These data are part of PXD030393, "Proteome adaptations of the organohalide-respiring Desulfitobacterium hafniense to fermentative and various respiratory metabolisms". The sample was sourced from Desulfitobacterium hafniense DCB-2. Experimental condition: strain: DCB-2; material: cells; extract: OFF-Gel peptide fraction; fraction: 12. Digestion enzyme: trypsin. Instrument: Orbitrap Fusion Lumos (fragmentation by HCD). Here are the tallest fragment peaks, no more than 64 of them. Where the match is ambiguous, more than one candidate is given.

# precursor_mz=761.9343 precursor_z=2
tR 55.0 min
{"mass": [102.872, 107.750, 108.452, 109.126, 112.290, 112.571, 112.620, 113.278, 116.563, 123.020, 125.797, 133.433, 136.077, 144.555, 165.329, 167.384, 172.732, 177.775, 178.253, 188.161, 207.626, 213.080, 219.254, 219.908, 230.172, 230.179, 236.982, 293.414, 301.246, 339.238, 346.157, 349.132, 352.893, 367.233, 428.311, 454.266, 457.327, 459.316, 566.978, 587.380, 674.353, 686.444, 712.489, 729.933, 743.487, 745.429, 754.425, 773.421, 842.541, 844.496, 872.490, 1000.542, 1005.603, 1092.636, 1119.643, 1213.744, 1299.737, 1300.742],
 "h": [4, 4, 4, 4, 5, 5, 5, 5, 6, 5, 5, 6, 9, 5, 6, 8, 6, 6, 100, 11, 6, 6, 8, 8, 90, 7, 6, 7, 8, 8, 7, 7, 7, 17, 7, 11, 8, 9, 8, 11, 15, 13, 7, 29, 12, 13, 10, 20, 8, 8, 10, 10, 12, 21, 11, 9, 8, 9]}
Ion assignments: 230.172 = tag ion; 729.933 = precursor-CH4SO 2+; 1092.636 = y8-CH4SO; 773.421 = b5; 367.233 = b1; 674.353 = b4; 686.444 = y4-CH4SO; 745.429 = a5; 1005.603 = y7-CH4SO; 454.266 = b2; 587.380 = y3-CH4SO; 1000.542 = b7; 872.490 = b6; 459.316 = y2-CH4SO; 136.077 = imm Y; 842.541 = y6-CH4SO; 339.238 = a1; 844.496 = a6
Best match: (+229.16)-HSYGVVQM(+15.99)K(+229.16)
ID confidence: 90%
Modified residues: a TMT 6/10/11-plex tag on the N-terminus, oxidation on M8 and a TMT 6/10/11-plex tag on K9
Formula: C62[13C]8H113N15[15N]2O18S
Theoretical neutral mass: 1521.8379 Da
Precursor mass error: +10.6 ppm
Share of listed intensity explained: 46%
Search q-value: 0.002
Protein: Transcriptional regulator, AbrB family (Dhaf_0322, B8G0X0)
Residues: 8-16
Protein's organism: Desulfitobacterium hafniense
Neutral mass: 1521.854 Da
Order taken from the database: Y3-G4, M8-K9